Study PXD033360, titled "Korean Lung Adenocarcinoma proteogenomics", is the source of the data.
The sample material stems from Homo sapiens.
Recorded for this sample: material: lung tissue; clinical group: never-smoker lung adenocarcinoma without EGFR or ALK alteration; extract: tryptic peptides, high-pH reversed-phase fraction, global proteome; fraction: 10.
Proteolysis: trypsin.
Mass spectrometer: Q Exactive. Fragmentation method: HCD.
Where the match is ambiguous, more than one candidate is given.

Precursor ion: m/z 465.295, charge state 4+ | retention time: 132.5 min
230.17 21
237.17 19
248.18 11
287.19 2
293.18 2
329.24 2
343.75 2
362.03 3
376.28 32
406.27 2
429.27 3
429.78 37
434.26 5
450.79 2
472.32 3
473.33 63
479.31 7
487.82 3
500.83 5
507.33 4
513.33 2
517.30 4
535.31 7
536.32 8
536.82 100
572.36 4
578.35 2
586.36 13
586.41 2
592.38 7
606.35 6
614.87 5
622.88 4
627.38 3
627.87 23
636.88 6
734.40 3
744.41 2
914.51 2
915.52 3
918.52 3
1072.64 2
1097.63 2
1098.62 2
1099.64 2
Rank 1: (+229.16)-VK(+229.16)GDVDVTLPK(+229.16)
Match confidence: 90%
Could also be: (+229.16)-VK(+229.16)GDVDISLPK(+229.16) (prob. 10%)
More than one peptide fits the precursor and some of the fragments.
Modifications: a TMT 6/10/11-plex tag on the N-terminus, a TMT 6/10/11-plex tag on K2 and a TMT 6/10/11-plex tag on K11
Calculated mass: 1857.1544 Da
Intensity explained: 75%
Cleavages seen: 9 of 10
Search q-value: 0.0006
Taxon: Homo sapiens
Explained peaks (first sequence):
- 230.17: tag ion
- 237.17: y2^2+
- 329.24: b1
- 343.75: b2^2+
- 376.28: y1
- 429.78: b4^2+
- 473.33: y2
- 479.31: b5^2+
- 536.82: b6^2+
- 586.36: b7^2+
- 586.41: y3
- 627.87: b8-18^2+
- 636.88: b8^2+
- 1072.64: b6
- 1098.62: y8-17